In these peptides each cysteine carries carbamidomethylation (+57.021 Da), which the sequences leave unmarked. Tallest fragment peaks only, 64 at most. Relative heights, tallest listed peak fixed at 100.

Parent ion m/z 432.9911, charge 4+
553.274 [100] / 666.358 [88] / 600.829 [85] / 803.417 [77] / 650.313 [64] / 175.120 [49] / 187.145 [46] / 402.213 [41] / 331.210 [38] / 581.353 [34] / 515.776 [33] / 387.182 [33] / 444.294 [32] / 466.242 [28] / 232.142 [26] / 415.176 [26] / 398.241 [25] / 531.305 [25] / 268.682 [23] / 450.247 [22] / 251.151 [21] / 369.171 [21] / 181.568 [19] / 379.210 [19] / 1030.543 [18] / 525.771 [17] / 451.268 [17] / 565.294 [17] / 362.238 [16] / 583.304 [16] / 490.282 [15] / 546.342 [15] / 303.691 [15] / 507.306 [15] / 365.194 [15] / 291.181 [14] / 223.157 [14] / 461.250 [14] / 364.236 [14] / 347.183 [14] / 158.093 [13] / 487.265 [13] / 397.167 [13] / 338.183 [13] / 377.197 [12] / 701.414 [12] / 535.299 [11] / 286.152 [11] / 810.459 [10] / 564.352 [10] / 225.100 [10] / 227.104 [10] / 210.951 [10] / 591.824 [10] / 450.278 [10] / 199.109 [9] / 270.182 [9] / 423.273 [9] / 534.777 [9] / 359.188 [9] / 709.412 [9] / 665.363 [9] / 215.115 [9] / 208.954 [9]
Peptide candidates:
1. LLHSLPEETQHIVGR (prob. 99%)
Elemental formula: C76H125N23O23
Theoretical neutral mass: 1727.9319 Da
Precursor error: +2.0 ppm
Share of listed intensity explained: 27%
Bond coverage: 11 of 14
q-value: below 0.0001
Stretches of unproven order: L1-H3
Fragment matches: 158.093 y1-NH3; 175.120 y1; 215.115 y2-NH3; 232.142 y2; 270.182 int IVG; 291.181 y5 2+; 331.210 y3; 338.183 int LHS; 364.236 b3; 379.210 int QHI; 423.273 a4; 444.294 y4; 451.268 b4; 461.250 y8-H2O 2+; 525.771 y9-H2O 2+; 534.777 y9 2+; 546.342 b5-H2O; 564.352 b5; 581.353 y5; 583.304 y10 2+; 709.412 y6; 810.459 y7

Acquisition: The specimen is from Saccharomyces cerevisiae. Proteins were cut into peptides with trypsin. The peptide ions were fragmented by HCD; the mass spectrometer was Orbitrap Eclipse.